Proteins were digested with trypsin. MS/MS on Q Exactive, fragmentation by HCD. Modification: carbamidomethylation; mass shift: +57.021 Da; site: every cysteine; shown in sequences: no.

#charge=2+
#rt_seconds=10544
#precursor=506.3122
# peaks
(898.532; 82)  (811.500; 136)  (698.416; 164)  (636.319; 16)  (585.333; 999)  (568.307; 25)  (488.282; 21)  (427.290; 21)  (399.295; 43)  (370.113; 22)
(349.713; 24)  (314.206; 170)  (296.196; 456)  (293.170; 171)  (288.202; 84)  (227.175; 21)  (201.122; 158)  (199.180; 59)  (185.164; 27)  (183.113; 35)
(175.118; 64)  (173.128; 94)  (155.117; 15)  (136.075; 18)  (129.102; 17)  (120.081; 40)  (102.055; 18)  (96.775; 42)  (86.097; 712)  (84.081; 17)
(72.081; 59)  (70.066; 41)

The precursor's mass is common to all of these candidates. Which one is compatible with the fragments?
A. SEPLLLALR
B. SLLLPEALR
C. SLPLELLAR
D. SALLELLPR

Answer B: SLLLPEALR.

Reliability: probable, 95%
Assignments: 175.12: y(1); 288.20: y(2); 488.28: y(4); 585.33: y(5); 293.17: y(5)++; 698.42: y(6); 349.71: y(6)++; 811.50: y(7); 201.12: b(2); 314.21: b(3); 427.29: b(4); 568.31: y(5)-NH3; 183.11: b(2)-H2O; 296.20: b(3)-H2O; 173.13: a(2); 399.30: a(4); 199.18: internal-LL-CO; 227.18: internal-LL; 70.07: P immonium; 86.10: L/I immonium; 102.06: E immonium